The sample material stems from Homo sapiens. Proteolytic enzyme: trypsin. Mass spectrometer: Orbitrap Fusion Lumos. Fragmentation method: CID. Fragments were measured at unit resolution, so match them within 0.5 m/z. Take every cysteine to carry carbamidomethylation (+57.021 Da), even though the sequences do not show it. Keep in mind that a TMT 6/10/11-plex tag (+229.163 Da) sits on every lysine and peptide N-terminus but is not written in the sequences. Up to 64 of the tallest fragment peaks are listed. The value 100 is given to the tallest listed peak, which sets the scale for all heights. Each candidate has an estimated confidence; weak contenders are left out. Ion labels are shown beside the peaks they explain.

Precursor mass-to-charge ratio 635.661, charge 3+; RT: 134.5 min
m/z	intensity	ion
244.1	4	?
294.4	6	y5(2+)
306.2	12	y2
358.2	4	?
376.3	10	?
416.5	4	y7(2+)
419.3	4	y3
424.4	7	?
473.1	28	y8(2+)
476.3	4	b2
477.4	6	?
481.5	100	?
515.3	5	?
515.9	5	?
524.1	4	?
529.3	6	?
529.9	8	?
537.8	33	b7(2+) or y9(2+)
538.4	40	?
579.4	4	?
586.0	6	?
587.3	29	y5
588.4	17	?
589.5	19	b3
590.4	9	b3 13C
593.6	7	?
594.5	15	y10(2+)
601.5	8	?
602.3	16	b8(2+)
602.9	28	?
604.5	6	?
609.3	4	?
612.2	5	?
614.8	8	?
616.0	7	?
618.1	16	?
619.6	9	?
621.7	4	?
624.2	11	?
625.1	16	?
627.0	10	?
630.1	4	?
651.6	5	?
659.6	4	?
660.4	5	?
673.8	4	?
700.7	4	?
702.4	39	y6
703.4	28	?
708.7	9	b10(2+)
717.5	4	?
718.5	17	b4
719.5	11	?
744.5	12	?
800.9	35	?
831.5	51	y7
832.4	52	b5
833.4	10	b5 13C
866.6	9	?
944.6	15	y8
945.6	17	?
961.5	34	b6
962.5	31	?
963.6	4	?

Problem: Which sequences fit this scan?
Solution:
1) M(ox)VIENELEDPAIMR, probability 0.99

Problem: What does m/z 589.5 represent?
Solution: The ion at m/z 589.5 is b3, corresponding to the first 3 residues (MVI), charge 1+.